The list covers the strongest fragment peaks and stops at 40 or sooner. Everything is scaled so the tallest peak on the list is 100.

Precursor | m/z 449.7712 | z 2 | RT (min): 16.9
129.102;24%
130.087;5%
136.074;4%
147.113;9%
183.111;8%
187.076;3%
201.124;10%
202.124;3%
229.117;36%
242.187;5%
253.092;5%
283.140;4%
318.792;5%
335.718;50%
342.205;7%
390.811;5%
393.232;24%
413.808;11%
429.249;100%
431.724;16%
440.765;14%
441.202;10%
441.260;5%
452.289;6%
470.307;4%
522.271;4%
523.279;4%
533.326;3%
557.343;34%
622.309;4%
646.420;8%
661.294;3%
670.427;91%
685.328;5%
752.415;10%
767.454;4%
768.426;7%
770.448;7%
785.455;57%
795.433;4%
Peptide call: LDLKPGQK
ID confidence: firm, 99%
Calculated mass: 897.5284 Da
Precursor error: -0.6 ppm
Intensity explained: 79%
Cleavages seen: 5 of 7
Residues whose order the peaks leave open: P5-Q7
Fragment matches:
mz,ion
129.102,y1-H2O
130.087,y1-NH3
147.113,y1
201.124,a2
229.117,b2
242.187,int(LK)
283.140,int(PGQ)
335.718,y6 2+
342.205,b3
393.232,y7 2+
429.249,y4
440.765,prec-H2O 2+
441.260,prec-NH3 2+
452.289,b4-H2O
557.343,y5
670.427,y6
767.454,y7-H2O
768.426,y7-NH3
785.455,y7

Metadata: The biological source of the sample is Actinidia chinensis. Sample conditions: material: extracellular vesicles from pollen; treatment: germinated pollen; medium: germination medium (10% sucrose, boric acid, calcium nitrate). Protease used: trypsin. Data were collected on TripleTOF 6600.